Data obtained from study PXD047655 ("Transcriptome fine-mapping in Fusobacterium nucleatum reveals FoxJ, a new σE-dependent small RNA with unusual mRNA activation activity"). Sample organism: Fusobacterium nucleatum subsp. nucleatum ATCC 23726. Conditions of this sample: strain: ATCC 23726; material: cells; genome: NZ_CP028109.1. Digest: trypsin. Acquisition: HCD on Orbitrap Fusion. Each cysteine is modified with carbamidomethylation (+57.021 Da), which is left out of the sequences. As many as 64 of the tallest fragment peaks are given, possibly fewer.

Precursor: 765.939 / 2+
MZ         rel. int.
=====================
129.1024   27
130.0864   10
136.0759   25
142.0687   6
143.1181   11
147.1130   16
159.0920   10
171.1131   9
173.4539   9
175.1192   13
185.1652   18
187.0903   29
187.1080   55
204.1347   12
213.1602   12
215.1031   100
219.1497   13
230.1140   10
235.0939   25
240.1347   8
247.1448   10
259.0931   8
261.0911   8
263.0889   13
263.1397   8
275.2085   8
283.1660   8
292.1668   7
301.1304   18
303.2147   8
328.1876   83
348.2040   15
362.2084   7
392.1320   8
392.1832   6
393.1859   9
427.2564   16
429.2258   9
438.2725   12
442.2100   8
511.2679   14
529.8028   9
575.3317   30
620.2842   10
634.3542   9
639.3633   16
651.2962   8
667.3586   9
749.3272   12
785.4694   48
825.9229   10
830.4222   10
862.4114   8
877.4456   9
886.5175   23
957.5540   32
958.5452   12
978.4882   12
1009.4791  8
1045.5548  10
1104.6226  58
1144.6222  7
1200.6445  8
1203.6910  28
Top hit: DVIVFATPLHYKK
P(correct): 99%
Theoretical neutral mass: 1529.8606 Da
Bonds covered: 10 of 12
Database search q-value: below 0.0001
Species: Fusobacterium nucleatum
Residues whose order the peaks leave open: D1-V2, P8-L9
Annotated peaks: y_1-H2O 129.1024 | y_1-NH3 130.0864 | imm(Y) 136.0759 | y_1 147.1130 | VI-CO internal 185.1652 | a_2 187.1080 | VI internal 213.1602 | b_2 215.1031 | VF-CO internal 219.1497 | VF internal 247.1448 | y_2 275.2085 | YK internal 292.1668 | HY internal 301.1304 | b_3 328.1876 | PLH internal 348.2040 | b_4 427.2564 | HYK internal 429.2258 | y_3 438.2725 | PLHY internal 511.2679 | y_4 575.3317 | PLHYK internal 639.3633 | y_6 785.4694 | y_7 886.5175 | y_8 957.5540 | y_9 1104.6226 | y_10 1203.6910
Looks chimeric with: MMEEFLENNNMK (2+), giving b_2 263.0889 | b_3 392.1320 | y_5 620.2842 | y_6 749.3272 | y_7 862.4114 | y_8 1009.4791